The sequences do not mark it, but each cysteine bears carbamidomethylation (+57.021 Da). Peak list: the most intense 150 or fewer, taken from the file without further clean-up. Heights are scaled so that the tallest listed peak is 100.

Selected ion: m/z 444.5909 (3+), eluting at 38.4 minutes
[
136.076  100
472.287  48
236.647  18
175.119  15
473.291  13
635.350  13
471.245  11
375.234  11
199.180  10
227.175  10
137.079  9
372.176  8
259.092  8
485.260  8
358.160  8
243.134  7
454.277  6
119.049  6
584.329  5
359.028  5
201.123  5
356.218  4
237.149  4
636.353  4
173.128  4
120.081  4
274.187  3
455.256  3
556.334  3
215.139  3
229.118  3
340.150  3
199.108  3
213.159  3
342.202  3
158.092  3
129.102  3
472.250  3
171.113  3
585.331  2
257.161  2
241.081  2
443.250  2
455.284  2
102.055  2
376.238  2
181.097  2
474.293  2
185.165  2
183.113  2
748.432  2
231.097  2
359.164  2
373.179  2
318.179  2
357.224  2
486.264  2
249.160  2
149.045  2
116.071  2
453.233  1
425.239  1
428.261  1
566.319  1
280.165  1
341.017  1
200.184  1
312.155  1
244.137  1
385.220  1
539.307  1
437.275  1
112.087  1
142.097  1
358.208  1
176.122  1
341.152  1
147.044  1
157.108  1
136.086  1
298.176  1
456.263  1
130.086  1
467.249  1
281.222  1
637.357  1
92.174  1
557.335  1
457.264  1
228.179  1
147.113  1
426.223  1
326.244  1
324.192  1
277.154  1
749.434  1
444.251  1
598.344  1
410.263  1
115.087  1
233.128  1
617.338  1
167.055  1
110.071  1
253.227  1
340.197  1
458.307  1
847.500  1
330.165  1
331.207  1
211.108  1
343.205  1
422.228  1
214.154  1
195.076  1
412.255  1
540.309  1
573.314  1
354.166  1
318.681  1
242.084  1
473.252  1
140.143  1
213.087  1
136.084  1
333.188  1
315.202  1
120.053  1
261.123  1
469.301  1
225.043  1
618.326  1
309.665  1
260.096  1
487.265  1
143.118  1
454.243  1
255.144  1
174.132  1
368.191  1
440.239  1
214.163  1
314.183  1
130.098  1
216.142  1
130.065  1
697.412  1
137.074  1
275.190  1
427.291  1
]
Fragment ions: 102.055 = imm(E), 112.087 = imm(R-NH3), 136.076 = imm(Y), 157.108 = y1-H2O, 158.092 = y1-NH3, 171.113 = PT-CO internal, 173.128 = TV-CO internal, 174.132 = TV-CO internal isotope, 175.119 = y1, 176.122 = y1 isotope, 181.097 = PT-H2O internal, 183.113 = TV-H2O internal, 185.165 = VI-CO internal, 199.108 = PT internal, 199.180 = a2, 200.184 = a2 isotope, 201.123 = TV internal, 211.108 = EV-H2O internal, 213.159 = VI internal, 214.163 = VI internal isotope, 215.139 = LE-CO internal, 216.142 = LE-CO internal isotope, 227.175 = b2, 228.179 = b2 isotope, 229.118 = EV internal, 231.097 = EE-CO internal, 233.128 = YP-CO internal, 236.647 = y4 2+, 237.149 = y4 2+ isotope, 241.081 = EE-H2O internal, 242.084 = EE-H2O internal isotope, 243.134 = LE internal, 244.137 = LE internal isotope, 249.160 = IY-CO internal, 257.161 = y2-NH3, 259.092 = EE internal, 260.096 = EE internal isotope, 261.123 = YP internal, 274.187 = y2, 275.190 = y2 isotope, 277.154 = IY internal, 280.165 = PTV-H2O internal, 298.176 = PTV internal, 309.665 = y5-NH3 2+, 318.179 = y5 2+, 318.681 = y5 2+ isotope, 324.192 = EVI-H2O internal, 340.150 = EEV-H2O internal, 341.152 = EEV-H2O internal isotope, 342.202 = EVI internal, 343.205 = EVI internal isotope, 354.166 = LEE-H2O internal, 356.218 = b3, 357.224 = y3-H2O, 358.160 = EEV internal, 358.208 = y3-NH3, 359.164 = EEV internal isotope, 372.176 = LEE internal, 373.179 = LEE internal isotope, 375.234 = y3, 376.238 = y3 isotope, 454.277 = y4-H2O, 455.256 = y4-NH3, 455.284 = y4-H2O isotope, 456.263 = y4-NH3 isotope, 457.264 = a4, 467.249 = b4-H2O, 471.245 = LEEV internal, 472.250 = LEEV internal isotope, 472.287 = y4, 473.252 = LEEV internal 2nd isotope, 473.291 = y4 isotope, 474.293 = y4 2nd isotope, 485.260 = b4, 486.264 = b4 isotope, 487.265 = b4 2nd isotope, 556.334 = a5, 557.335 = a5 isotope, 566.319 = b5-H2O, 584.329 = b5, 585.331 = b5 isotope, 617.338 = y5-H2O, 618.326 = y5-NH3, 635.350 = y5, 636.353 = y5 isotope, 637.357 = y5 2nd isotope, 697.412 = b6, 748.432 = y6, 749.434 = y6 isotope, 847.500 = y7
Candidate: ILEEVIYPTVR
P(correct): 0.99
Chemical formula: C62H102N14O18
Calculated mass: 1330.7497 Da
Matched intensity: 86%
Cleavages seen: 9 of 10
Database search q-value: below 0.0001
Species: Aliivibrio salmonicida
Precursor neutral mass: 1330.751 Da
Residues whose order the peaks leave open: none

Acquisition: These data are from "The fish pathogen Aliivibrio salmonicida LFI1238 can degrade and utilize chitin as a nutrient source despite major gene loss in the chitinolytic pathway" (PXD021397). The specimen is from Aliivibrio salmonicida LFI1238. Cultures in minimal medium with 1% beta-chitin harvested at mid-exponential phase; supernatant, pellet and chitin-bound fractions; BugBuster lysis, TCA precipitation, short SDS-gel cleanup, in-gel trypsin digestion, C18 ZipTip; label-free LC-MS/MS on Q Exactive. Digestion of the proteins employed trypsin. The spectra come from Q Exactive, and fragmentation was by HCD.